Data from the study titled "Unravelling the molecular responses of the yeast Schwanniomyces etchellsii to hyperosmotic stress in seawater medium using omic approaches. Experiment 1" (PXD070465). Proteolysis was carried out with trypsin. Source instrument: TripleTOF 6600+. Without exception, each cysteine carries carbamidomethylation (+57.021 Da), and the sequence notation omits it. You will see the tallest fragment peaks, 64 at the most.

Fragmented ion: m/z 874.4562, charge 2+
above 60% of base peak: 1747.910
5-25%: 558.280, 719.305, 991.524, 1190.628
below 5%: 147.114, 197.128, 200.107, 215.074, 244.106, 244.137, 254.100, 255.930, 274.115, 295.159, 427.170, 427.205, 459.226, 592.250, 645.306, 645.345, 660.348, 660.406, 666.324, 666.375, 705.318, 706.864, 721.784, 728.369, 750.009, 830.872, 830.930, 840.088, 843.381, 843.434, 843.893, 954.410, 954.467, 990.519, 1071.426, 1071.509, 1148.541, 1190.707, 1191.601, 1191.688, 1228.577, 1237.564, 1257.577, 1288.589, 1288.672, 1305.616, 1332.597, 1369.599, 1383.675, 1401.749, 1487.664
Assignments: y1 147.114 | b5 459.226 | b6 558.280 | y13 2+ 645.345 | y6 660.406 | b16-NH3 2+ 728.369 | y17 2+ 830.930 | y10 990.519 | b12-NH3 1071.509 | y12 1190.628 | b15 1401.749 | precursor 1747.910
Best match: SGADKVSIGSDAVTIAEK
Estimated confidence: fairly high, 90%
Chemical formula: C73H126N20O29
Precursor error: -1.2 ppm
Explained intensity: 53%
Cleavages seen: 7 of 17
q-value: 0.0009
Precursor neutral mass: 1746.898 Da
Order not shown by the fragments: G2-K5, S7-I8, G9-A12, V13-I15, A16-E17